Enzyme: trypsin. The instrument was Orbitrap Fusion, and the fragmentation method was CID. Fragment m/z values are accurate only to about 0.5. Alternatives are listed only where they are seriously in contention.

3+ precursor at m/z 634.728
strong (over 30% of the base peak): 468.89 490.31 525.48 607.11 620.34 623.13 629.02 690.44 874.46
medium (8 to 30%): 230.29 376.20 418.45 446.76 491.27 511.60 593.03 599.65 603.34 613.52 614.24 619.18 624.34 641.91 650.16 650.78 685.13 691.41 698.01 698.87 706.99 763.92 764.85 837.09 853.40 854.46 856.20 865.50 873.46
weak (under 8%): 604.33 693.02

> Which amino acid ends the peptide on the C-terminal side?
Lysine, written K.

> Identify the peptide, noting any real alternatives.
1. (+229.16)-K(+229.16)FTTLYSLNK(+229.16): firm

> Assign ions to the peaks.
376.20 y1; 418.45 b3++ or y5-H2O++; 468.89 b4++; 490.31 y2; 491.27 y2 13C; 525.48 b5++; 603.34 y3; 604.33 y3 13C; 607.11 b6++; 629.02 p-H2O+++; 650.78 b7++; 690.44 y4; 691.41 y4 13C; 698.01 b8-H2O++; 706.99 b8++; 763.92 b9++; 853.40 y5; 854.46 y5 13C

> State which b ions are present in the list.
b4, b5, b6, b7, b8 and b9.

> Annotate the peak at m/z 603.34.
Peak at m/z 603.34, assigned y3: the last 3 residues (LNK), charge 1+.

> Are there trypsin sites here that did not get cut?
n = 1; after K1.